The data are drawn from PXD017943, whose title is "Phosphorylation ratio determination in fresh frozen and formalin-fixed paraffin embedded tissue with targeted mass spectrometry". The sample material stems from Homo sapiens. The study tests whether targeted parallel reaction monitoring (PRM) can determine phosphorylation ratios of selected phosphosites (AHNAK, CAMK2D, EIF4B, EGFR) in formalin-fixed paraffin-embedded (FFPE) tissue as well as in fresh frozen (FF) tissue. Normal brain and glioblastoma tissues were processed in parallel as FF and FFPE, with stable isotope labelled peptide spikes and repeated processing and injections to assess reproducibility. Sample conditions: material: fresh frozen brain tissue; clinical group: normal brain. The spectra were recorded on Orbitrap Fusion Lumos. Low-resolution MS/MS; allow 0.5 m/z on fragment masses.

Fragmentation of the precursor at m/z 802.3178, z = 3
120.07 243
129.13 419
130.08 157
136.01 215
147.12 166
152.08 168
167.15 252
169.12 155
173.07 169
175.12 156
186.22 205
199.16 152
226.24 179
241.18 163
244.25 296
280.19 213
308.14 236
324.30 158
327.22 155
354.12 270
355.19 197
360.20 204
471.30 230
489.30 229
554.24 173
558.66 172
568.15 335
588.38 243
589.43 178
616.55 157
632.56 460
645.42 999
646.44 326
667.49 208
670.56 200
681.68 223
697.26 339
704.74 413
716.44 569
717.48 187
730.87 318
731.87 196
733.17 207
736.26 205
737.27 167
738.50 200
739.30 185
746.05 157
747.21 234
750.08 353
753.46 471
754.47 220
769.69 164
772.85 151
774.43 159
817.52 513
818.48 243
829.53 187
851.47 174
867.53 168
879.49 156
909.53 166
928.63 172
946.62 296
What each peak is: 147.12 (y1 +K), 360.20 (y3 +NV), 489.30 (y4 +E), 588.38 (y5 +V), 645.42 (y6 +G), 716.44 (y7 +A), 817.52 (y8 +T), 946.62 (y9 +E), 354.12 (b3 +SEH), 226.24 (b4 2+ +P), 867.53 (b8), 909.53 (b16 2+), 129.13 (y1-H2O), 471.30 (y4-H2O), 199.16 (b2-H2O), 746.05 (b13-H3PO4 2+), 646.44 (y6 13C), 717.48 (y7 13C), 818.48 (y8 13C)
Peptide call: SEHPESSLS[+79.9663]S[+79.9663]EEETAGVENVK
Estimated confidence: 75%
Competing matches: SEHPESS[+79.9663]LS[+79.9663]SEEETAGVENVK (confidence 5%); SEHPES[+79.9663]SLS[+79.9663]SEEETAGVENVK (confidence 5%); anything else (confidence 15%)
Protein match: Receptor-type tyrosine-protein phosphatase N2 (PTPRN2, Q92932) | Observed mass: 2403.932 Da